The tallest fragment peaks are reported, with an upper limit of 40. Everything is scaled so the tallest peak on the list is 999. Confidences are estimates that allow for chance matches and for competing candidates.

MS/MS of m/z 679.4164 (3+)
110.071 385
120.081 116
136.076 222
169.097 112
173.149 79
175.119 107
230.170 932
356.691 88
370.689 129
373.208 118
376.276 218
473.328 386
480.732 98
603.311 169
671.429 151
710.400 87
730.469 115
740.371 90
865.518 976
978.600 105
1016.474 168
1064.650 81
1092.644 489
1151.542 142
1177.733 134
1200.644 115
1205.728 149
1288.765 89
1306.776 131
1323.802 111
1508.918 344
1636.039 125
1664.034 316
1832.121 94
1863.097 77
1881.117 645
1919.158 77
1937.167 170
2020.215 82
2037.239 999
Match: (+229.16)-YK(+229.16)DINITK(+229.16)PASV (0.99)
Modifications: a TMT 6/10/11-plex tag on the N-terminus, a TMT 6/10/11-plex tag on K2 and a TMT 6/10/11-plex tag on K8
Monoisotopic mass: 2035.2286 Da
Cleavages seen: 8 of 11
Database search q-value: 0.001
Organism: Homo sapiens
Observed mass: 2035.227 Da
Interpreted peaks: 373.208 [y4]; 730.469 [y5]; 865.518 [b3]; 978.600 [b4]; 1092.644 [b5]; 1205.728 [b6]; 1306.776 [b7]; 1664.034 [b8]; 1832.121 [b10]; 1919.158 [b11]; 1288.765 [b7-18]; 1064.650 [a5]; 1177.733 [a6]; 1636.039 [a8]; 136.076 [Y immonium]; 230.170 [tag ion]

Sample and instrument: Derived from Homo sapiens. Experimental condition: material: esophageal biopsy; multiplexed: Barrett's esophagus, paired adjacent normal and non-Barrett's control biopsies. Digest: trypsin. Acquisition instrument: Q Exactive HF-X. Where isotope peaks gave a fragment's charge, it was converted to its singly charged m/z.